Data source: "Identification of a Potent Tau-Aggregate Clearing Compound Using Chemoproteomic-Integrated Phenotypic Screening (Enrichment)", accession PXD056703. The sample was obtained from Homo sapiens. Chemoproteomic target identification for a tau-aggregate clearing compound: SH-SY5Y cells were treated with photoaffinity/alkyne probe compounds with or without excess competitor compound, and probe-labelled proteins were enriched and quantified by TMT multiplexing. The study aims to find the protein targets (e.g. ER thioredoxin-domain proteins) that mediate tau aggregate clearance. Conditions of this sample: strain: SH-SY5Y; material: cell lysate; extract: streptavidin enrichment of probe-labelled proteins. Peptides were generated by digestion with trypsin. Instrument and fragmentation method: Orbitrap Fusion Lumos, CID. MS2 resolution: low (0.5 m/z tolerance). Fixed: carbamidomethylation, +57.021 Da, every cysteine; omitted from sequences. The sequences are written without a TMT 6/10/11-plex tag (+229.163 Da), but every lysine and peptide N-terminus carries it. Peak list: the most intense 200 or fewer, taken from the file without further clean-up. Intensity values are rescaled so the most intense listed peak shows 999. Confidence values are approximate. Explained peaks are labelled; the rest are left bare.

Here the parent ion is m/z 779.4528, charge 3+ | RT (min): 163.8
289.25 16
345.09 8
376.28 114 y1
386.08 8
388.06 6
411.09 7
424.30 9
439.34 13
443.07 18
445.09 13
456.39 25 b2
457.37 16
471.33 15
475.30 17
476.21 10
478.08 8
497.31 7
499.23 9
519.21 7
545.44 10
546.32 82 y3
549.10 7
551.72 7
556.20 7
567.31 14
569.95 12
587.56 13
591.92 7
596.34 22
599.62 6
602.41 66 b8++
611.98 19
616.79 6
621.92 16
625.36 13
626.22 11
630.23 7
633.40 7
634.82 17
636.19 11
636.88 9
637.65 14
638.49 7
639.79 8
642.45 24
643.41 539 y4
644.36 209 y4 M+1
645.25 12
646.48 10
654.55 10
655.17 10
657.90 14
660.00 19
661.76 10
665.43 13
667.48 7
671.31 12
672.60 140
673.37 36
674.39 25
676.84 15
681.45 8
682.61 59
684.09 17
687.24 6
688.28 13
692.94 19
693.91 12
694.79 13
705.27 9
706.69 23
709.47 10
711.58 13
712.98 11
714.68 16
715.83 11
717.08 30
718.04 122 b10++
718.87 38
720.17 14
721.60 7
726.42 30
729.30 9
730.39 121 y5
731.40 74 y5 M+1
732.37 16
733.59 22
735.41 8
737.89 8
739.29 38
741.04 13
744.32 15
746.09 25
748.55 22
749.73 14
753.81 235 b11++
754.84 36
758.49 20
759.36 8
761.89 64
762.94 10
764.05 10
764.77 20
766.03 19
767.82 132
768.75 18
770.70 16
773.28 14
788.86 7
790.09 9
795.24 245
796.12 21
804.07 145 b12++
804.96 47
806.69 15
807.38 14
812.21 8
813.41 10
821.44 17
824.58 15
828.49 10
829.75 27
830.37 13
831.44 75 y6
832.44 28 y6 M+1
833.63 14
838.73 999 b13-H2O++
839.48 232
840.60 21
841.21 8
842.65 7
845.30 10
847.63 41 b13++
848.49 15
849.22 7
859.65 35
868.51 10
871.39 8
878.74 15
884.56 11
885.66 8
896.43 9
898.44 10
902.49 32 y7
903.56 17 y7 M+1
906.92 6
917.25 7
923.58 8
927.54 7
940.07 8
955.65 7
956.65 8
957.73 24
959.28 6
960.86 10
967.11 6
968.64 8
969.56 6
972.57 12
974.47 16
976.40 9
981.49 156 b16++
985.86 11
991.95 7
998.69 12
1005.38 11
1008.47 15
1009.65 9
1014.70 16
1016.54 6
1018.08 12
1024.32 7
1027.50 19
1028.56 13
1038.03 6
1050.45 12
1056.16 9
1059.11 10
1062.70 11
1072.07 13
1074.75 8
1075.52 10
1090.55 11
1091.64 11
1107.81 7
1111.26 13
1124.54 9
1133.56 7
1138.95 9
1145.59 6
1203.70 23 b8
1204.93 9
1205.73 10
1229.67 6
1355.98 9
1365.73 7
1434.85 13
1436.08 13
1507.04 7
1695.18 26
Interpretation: ILPFQYVLCAATSPAVK (secure, 99%)
Modifications: only the fixed ones
Elemental formula: C104[13C]8H180N22[15N]2O27S
Matched intensity: 50%
Bond coverage: 8 of 16
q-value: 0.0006
From protein: Alpha-globin transcription factor CP2 (TFCP2, Q12800)
Residues: 64-80